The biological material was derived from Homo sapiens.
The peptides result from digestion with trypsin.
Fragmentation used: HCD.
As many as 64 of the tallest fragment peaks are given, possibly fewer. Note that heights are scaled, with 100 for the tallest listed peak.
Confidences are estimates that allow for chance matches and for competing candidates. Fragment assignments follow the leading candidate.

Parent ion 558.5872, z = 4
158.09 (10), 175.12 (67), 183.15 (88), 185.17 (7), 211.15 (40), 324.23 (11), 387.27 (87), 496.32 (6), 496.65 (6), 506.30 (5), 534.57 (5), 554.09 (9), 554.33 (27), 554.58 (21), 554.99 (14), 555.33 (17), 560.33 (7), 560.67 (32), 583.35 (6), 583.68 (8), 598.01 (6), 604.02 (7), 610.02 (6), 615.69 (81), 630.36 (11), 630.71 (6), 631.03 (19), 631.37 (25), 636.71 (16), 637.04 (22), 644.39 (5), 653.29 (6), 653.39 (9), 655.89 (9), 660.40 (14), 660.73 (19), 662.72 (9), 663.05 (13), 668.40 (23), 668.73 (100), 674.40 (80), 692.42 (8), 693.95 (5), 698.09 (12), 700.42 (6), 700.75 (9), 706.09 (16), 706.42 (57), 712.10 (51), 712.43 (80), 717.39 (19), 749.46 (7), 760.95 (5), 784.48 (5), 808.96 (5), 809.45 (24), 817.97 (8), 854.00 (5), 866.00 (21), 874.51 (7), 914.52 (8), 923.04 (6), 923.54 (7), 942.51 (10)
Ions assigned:
mz,ion
175.12,y1
387.27,y3
630.36,y6
717.39,y7
942.51,y9
655.89,y12²⁺
560.67,y15³⁺
636.71,y17³⁺
674.40,y18³⁺
712.10,y19³⁺
211.15,b2
324.23,b3
693.95,b12²⁺
923.04,b17²⁺
615.69,b17³⁺
653.39,b18³⁺
158.09,y1-NH3
749.46,b13-NH3²⁺
914.52,b17-NH3²⁺
183.15,a2
554.09,precursor-H2O⁴⁺
554.33,precursor-NH3⁴⁺
554.58,precursor-NH3⁴⁺+i
637.04,y17³⁺+i
712.43,y19³⁺+i
923.54,b17²⁺+i
Plausible peptides:
#1 PLLVEGRRVRLPQSAGDLVR 0.99
Mods: none | Error: +7.8 ppm | Intensity explained: 61% | Protein: Protein N-terminal asparagine amidohydrolase (NTAN1, Q96AB6) | Measured neutral mass: 2230.320 Da | Residues the ladder does not order: V4-E5, G6-R8, V9-L11, A15-D17